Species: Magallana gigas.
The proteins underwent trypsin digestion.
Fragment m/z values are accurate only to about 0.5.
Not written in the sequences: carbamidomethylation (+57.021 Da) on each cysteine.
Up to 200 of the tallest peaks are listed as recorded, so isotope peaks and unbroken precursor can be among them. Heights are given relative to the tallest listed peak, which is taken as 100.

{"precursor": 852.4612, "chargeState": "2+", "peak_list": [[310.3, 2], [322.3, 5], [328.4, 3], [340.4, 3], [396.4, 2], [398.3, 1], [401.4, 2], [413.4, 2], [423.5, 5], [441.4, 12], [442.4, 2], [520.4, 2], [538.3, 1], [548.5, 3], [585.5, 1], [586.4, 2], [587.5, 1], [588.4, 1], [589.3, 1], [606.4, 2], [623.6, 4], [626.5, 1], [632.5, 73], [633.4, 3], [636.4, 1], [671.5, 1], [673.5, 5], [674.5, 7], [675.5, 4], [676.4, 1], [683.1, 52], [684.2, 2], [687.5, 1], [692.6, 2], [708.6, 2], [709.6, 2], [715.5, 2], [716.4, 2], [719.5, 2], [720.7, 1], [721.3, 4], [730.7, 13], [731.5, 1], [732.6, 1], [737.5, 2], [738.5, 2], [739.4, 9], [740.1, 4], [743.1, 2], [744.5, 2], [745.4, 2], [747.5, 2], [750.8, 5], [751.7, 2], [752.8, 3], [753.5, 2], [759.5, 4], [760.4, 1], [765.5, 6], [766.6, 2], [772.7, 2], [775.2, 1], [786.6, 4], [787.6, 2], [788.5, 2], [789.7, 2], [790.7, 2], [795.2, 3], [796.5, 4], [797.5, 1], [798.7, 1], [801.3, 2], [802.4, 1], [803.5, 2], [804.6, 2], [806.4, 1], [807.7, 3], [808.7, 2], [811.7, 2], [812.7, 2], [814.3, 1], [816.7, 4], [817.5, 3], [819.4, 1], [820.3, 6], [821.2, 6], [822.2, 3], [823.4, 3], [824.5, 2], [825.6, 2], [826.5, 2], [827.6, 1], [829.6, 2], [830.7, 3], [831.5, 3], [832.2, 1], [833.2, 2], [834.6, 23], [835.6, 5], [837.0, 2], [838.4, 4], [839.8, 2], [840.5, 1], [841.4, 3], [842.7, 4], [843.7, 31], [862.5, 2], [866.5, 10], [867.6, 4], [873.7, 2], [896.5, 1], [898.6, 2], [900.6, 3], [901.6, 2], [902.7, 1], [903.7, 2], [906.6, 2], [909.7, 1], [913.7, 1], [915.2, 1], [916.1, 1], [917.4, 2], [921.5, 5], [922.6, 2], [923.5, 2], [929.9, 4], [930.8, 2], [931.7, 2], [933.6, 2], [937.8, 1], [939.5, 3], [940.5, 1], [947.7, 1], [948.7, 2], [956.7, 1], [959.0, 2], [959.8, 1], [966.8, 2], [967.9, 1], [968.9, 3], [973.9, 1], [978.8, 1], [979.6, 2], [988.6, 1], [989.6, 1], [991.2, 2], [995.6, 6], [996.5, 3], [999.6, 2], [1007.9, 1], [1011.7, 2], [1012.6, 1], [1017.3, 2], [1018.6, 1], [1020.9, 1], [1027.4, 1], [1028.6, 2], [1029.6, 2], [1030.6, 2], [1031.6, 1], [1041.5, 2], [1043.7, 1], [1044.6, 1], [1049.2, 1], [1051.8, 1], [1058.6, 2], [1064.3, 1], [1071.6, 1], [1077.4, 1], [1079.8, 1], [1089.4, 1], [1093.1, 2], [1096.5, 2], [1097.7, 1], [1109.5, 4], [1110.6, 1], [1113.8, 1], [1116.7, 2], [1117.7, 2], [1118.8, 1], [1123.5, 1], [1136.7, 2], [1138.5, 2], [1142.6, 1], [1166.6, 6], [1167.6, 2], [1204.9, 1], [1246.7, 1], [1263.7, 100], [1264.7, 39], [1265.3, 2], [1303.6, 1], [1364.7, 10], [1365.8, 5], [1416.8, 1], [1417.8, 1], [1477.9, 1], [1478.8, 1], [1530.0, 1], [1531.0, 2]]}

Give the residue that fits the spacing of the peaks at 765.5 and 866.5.
gap=101.0; residue=threonine (T); residue mass=101.0

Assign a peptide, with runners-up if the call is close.
#1 LLLTPGNETGCFLIR (confidence 0.99)

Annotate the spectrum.
322.3 b3-18, 340.4 b3, 441.4 b4, 442.4 b4 iso1, 520.4 b5-18, 548.5 y4, 632.5 y11^2, 683.1 y12^2, 692.6 b7-17, 730.7 y13-18^2, 739.4 y13^2, 765.5 y6, 766.6 y6 iso1, 843.7 parent-18^2, 866.5 y7, 867.6 y7 iso1, 921.5 b9-18, 922.6 b9-18 iso1, 939.5 b9, 940.5 b9 iso1, 995.6 y8, 1109.5 y9, 1110.6 y9 iso1, 1166.6 y10, 1167.6 y10 iso1, 1263.7 y11, 1264.7 y11 iso1, 1364.7 y12, 1365.8 y12 iso1

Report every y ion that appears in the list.
y4, y6, y7, y8, y9, y10, y11, y12 and y13.